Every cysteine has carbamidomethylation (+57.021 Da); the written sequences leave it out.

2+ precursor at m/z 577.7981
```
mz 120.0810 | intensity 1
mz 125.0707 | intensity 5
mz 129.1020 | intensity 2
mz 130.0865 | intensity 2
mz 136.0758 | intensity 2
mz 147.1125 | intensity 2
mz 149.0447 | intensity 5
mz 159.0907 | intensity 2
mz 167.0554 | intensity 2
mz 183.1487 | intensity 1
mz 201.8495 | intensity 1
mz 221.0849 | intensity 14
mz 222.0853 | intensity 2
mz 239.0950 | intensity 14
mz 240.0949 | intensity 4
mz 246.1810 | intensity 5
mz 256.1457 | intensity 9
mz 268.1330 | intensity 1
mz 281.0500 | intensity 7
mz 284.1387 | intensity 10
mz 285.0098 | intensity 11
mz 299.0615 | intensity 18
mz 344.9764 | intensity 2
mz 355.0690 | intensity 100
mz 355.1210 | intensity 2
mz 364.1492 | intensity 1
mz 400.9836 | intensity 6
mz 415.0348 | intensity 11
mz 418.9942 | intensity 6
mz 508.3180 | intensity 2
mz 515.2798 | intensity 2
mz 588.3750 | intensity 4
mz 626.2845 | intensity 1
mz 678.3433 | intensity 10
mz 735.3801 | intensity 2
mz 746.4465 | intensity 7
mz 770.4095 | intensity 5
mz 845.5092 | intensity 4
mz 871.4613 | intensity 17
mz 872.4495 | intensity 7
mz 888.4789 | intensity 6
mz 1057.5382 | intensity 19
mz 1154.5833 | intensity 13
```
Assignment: PWTFDYVVK [99%]
PTMs: none
Elemental formula: C58H79N11O14
Calculated mass: 1153.5808 Da
Matched intensity: 26%
Precursor neutral mass: 1153.582 Da
Interpreted peaks: 147.1125 -> y1 | 246.1810 -> y2 | 508.3180 -> y4 | 770.4095 -> y6 | 871.4613 -> y7 | 1057.5382 -> y8 | 284.1387 -> b2 | 129.1020 -> y1-H2O | 130.0865 -> y1-NH3 | 256.1457 -> a2 | 1154.5833 -> p | 364.1492 -> internal TFD | 120.0810 -> imm(F) | 136.0758 -> imm(Y) | 159.0907 -> imm(W)

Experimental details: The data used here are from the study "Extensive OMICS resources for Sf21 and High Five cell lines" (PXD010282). Species in the dataset: Spodoptera frugiperda and Trichoplusia ni. Sample conditions: strain: High Five; material: cells; extract: tryptic peptides, high pH reversed-phase prefractionated; method: MaxQuant Andromeda peak list, HCD FTMS. Cleavage enzyme: trypsin. Note that fragments of known charge are reported as if singly charged.